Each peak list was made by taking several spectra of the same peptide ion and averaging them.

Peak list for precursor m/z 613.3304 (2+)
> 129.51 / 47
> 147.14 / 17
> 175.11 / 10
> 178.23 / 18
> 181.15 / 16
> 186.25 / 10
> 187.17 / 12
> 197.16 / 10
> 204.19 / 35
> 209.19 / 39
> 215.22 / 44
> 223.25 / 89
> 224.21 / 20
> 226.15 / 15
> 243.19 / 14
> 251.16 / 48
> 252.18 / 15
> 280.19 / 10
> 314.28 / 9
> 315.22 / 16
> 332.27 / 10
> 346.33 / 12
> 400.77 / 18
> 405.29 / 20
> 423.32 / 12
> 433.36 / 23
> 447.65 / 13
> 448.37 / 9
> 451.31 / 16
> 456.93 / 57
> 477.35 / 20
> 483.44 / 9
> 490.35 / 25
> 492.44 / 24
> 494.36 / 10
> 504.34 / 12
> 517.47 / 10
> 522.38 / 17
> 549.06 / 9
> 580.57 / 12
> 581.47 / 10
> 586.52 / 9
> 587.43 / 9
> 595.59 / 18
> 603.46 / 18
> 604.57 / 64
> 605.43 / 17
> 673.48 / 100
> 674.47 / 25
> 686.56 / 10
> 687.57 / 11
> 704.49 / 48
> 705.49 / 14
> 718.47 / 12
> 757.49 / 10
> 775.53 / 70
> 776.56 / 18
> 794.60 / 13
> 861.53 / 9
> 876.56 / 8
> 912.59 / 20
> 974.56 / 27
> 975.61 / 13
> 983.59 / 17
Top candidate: EIAHATLGTQGK 0.99
Calculated mass: 1224.6463 Da
Explained intensity: 48%
What each peak is: 147.14 = y1 | 186.25 = y2-H2O | 187.17 = y2-NH3 | 204.19 = y2 | 215.22 = a2 | 243.19 = b2 | 314.28 = b3 | 315.22 = y3-NH3 | 332.27 = y3 | 423.32 = a4 | 433.36 = y4 | 451.31 = b4 | 456.93 = y9^2 | 490.35 = y5 | 492.44 = y10^2 | 494.36 = a5 | 504.34 = b5-H2O | 522.38 = b5 | 549.06 = y11^2 | 603.46 = y6 | 604.57 = prec-H2O^2 | 704.49 = y7 | 705.49 = y7+i | 718.47 = b7-H2O | 757.49 = y8-H2O | 775.53 = y8 | 776.56 = y8+i | 876.56 = b9-H2O | 912.59 = y9 | 983.59 = y10

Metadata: Species: Zea mays. Acquired with HCD fragmentation. MS2 resolution: low (0.5 m/z tolerance).